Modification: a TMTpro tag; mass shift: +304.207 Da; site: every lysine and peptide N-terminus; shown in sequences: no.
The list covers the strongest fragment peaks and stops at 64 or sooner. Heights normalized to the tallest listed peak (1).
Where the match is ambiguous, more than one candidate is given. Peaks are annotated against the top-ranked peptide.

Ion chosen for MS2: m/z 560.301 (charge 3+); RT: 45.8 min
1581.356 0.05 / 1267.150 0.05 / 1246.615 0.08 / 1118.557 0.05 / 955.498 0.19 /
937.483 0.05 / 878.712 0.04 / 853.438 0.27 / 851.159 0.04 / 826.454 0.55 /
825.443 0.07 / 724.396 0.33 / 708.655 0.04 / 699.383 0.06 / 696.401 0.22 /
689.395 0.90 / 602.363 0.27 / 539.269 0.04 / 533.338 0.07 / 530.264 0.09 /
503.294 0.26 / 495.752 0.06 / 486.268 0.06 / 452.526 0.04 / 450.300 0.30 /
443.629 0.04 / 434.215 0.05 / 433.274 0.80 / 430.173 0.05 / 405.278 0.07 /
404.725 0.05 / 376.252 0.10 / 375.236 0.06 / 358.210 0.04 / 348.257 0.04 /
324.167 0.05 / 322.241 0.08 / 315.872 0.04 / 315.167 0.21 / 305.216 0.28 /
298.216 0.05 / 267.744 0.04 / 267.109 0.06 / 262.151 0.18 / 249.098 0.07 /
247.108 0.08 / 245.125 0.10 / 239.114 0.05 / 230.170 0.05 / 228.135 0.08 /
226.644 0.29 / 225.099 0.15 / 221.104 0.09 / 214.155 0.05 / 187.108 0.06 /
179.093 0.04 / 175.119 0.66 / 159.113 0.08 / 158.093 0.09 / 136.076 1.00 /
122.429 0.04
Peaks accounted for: 136.076 is imm(Y); 158.093 is y1-NH3; 159.113 is int. SV-CO; 175.119 is y1; 187.108 is int. SV; 225.099 is int. HS; 228.135 is int. VQ; 239.114 is int. EH-CO; 245.125 is y2-NH3; 249.098 is int. EH-H2O; 262.151 is y2; 267.109 is int. EH; 305.216 is cleaved tag; 315.167 is int. SVQ; 324.167 is int. HSV; 358.210 is y3-NH3; 375.236 is y3; 404.725 is y7-H2O^2; 405.278 is a1; 430.173 is int. YEH; 433.274 is b1; 486.268 is y4-NH3; 495.752 is b5^2; 503.294 is y4; 530.264 is b6-H2O^2; 533.338 is a2; 539.269 is b6^2; 602.363 is y5; 689.395 is y6; 696.401 is a3; 724.396 is b3; 825.443 is a4; 826.454 is y7; 853.438 is b4; 937.483 is y8-H2O; 955.498 is y8; 1118.557 is y9; 1246.615 is y10
ID: QQYEHSVQISR
Confidence: 0.99
Mods: only the fixed ones
Theoretical neutral mass: 1677.8759 Da
Share of listed intensity explained: 82%
Bonds covered: 10 of 10
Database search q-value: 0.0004
Protein match: SEC14-like protein 2 (Sec14l2, Q99MS0)
Taxon: Rattus norvegicus
Precursor neutral mass: 1677.881 Da
Residues the ladder does not order: none

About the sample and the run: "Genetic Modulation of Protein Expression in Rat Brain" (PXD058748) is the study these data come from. Source organism: Rattus norvegicus. Sample details: material: whole brain. Digestion was done with trypsin. The instrument in this experiment was Orbitrap Fusion; ions were fragmented by HCD.